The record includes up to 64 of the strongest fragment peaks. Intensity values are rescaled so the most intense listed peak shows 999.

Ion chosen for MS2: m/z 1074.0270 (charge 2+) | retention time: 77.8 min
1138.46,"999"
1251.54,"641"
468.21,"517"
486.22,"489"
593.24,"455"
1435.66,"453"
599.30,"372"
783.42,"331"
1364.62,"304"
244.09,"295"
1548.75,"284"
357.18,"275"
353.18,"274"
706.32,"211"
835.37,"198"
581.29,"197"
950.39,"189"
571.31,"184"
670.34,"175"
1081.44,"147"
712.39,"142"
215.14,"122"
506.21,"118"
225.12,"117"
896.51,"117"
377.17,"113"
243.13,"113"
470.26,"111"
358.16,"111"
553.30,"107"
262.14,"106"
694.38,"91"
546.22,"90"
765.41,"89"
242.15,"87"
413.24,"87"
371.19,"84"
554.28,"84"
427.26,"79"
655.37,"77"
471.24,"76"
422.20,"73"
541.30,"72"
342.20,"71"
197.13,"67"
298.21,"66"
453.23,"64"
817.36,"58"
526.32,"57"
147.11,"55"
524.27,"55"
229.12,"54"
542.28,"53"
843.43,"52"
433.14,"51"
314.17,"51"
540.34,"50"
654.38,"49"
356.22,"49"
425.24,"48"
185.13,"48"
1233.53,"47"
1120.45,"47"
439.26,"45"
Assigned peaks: 147.11 -> y1, 185.13 -> IA internal, 215.14 -> a2, 225.12 -> b2-H2O, 229.12 -> DI internal, 242.15 -> LQ internal, 243.13 -> b2, 244.09 -> QD internal, 262.14 -> y2, 298.21 -> IIA internal, 342.20 -> DII internal, 353.18 -> b3-H2O, 357.18 -> LQD internal, 358.16 -> DEL internal, 371.19 -> b3, 377.17 -> y3, 413.24 -> DIIA internal, 433.14 -> GMDE internal, 468.21 -> b4-H2O, 470.26 -> LQDI internal, 486.22 -> b4, 506.21 -> y4, 571.31 -> a5, 581.29 -> b5-H2O, 593.24 -> y5, 599.30 -> b5, 694.38 -> b6-H2O, 706.32 -> y6, 712.39 -> b6, 765.41 -> b7-H2O, 783.42 -> b7, 817.36 -> y7-H2O, 835.37 -> y7, 896.51 -> b8, 950.39 -> y8, 1081.44 -> y9, 1120.45 -> y10-H2O, 1138.46 -> y10, 1233.53 -> y11-H2O, 1251.54 -> y11, 1364.62 -> y12, 1435.66 -> y13, 1548.75 -> y14
Candidate sequences:
1. ELQDIIAILGMDELSEDDK (0.99)
PTMs: none
Molecular formula: C91H151N21O36S
Calculated mass: 2146.0351 Da
Error: +2.0 ppm
Explained intensity: 86%
Bonds covered: 17 of 18
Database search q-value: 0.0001
Source protein: ATP synthase subunit beta (atpD, A0A857DMA9)
Protein's organism: Dehalobacter restrictus
Observed mass: 2146.039 Da
Residues the ladder does not order: E1-L2

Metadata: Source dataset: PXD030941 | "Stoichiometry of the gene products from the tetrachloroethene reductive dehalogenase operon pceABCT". The sample was obtained from Dehalobacter restrictus. Enzyme: trypsin. Spectra were acquired by HCD fragmentation; the instrument was Orbitrap Exploris 480.